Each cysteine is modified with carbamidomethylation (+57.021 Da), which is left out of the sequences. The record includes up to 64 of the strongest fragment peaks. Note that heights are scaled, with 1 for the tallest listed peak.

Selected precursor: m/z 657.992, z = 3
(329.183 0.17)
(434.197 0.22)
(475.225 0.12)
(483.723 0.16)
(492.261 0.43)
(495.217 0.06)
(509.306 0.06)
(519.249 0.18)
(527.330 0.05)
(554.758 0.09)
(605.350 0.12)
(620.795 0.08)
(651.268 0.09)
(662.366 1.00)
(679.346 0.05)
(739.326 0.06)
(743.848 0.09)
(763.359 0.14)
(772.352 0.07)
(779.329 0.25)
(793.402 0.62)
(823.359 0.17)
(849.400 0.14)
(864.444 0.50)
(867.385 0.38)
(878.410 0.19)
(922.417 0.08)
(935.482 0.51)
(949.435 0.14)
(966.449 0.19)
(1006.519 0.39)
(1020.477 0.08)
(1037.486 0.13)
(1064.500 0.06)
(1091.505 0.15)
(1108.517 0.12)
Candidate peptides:
  LTGITGGDQVAAAMGIYGPR with an aluminium ion in place of three protons (+23.958 Da); the site is not settled, probability 0.90
Species: Arabidopsis thaliana; Precursor neutral mass: 1970.954 Da
Matched peaks: 329.183 int. GITG, 475.225 y4-NH3, 492.261 y4, 605.350 y5, 662.366 y6, 739.326 b8, 743.848 y15 2+, 793.402 y7, 864.444 y8, 867.385 b9, 935.482 y9, 949.435 b10-NH3, 966.449 b10, 1006.519 y10, 1020.477 b11-NH3, 1037.486 b11, 1091.505 b12-NH3, 1108.517 b12

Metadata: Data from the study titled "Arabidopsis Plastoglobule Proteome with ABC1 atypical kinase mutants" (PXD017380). This sample is of Arabidopsis thaliana origin. The sample: strain: Col-0; time: 2.5 weeks growth; medium: soil, 16 hour photoperiod. Digestion of the proteins employed trypsin. Recorded on Q Exactive.